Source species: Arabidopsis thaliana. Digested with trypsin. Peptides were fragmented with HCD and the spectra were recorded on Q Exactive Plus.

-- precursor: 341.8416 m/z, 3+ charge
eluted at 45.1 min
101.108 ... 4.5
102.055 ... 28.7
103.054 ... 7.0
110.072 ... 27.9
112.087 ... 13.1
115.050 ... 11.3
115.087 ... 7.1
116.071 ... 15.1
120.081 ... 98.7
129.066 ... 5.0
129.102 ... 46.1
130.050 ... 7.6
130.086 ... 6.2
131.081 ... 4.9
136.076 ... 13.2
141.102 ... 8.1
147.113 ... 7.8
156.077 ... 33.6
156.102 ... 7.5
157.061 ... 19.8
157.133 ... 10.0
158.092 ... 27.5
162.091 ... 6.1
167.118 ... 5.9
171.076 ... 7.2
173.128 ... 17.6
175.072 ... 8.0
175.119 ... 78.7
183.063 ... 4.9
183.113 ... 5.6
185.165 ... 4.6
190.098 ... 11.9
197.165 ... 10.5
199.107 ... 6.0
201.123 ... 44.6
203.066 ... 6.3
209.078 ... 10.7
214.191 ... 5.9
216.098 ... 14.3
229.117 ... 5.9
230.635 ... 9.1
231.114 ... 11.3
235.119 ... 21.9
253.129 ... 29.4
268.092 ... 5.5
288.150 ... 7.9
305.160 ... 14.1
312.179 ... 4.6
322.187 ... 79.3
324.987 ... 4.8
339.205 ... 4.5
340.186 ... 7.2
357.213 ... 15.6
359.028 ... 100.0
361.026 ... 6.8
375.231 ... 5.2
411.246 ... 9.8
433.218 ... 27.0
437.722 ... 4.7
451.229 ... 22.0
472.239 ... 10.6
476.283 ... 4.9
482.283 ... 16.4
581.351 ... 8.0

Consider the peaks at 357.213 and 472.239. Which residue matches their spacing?
The gap comes to 115.026. The residue that fits is aspartate (D), residue mass 115.027.

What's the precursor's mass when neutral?
By the relation M = (m/z − 1.00728) × 3, M is 1022.503 Da.

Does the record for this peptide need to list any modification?
Modifications to report: none.

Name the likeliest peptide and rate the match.
KLDDTEFR
Probability correct: 99%

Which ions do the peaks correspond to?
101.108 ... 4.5 a1
102.055 ... 28.7 imm(E)
103.054 ... 7.0 n/a
110.072 ... 27.9 n/a
112.087 ... 13.1 imm(R-17)
115.050 ... 11.3 n/a
115.087 ... 7.1 n/a
116.071 ... 15.1 n/a
120.081 ... 98.7 imm(F)
129.066 ... 5.0 n/a
129.102 ... 46.1 n/a
130.050 ... 7.6 n/a
130.086 ... 6.2 n/a
131.081 ... 4.9 n/a
136.076 ... 13.2 n/a
141.102 ... 8.1 n/a
147.113 ... 7.8 n/a
156.077 ... 33.6 n/a
156.102 ... 7.5 n/a
157.061 ... 19.8 n/a
157.133 ... 10.0 n/a
158.092 ... 27.5 y1-17
162.091 ... 6.1 n/a
167.118 ... 5.9 n/a
171.076 ... 7.2 n/a
173.128 ... 17.6 n/a
175.072 ... 8.0 n/a
175.119 ... 78.7 y1
183.063 ... 4.9 n/a
183.113 ... 5.6 n/a
185.165 ... 4.6 n/a
190.098 ... 11.9 n/a
197.165 ... 10.5 n/a
199.107 ... 6.0 n/a
201.123 ... 44.6 n/a
203.066 ... 6.3 n/a
209.078 ... 10.7 n/a
214.191 ... 5.9 a2
216.098 ... 14.3 n/a
229.117 ... 5.9 n/a
230.635 ... 9.1 n/a
231.114 ... 11.3 n/a
235.119 ... 21.9 n/a
253.129 ... 29.4 n/a
268.092 ... 5.5 n/a
288.150 ... 7.9 n/a
305.160 ... 14.1 y2-17
312.179 ... 4.6 n/a
322.187 ... 79.3 y2
324.987 ... 4.8 n/a
339.205 ... 4.5 b3-18
340.186 ... 7.2 b3-17
357.213 ... 15.6 b3
359.028 ... 100.0 n/a
361.026 ... 6.8 n/a
375.231 ... 5.2 n/a
411.246 ... 9.8 n/a
433.218 ... 27.0 y3-18
437.722 ... 4.7 n/a
451.229 ... 22.0 y3
472.239 ... 10.6 b4
476.283 ... 4.9 n/a
482.283 ... 16.4 n/a
581.351 ... 8.0 n/a

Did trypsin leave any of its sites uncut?
1 altogether: after K1.

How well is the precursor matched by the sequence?
Referenced to the computed m/z of 341.8417, the error is -0.3 ppm.

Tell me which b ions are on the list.
b3 and b4.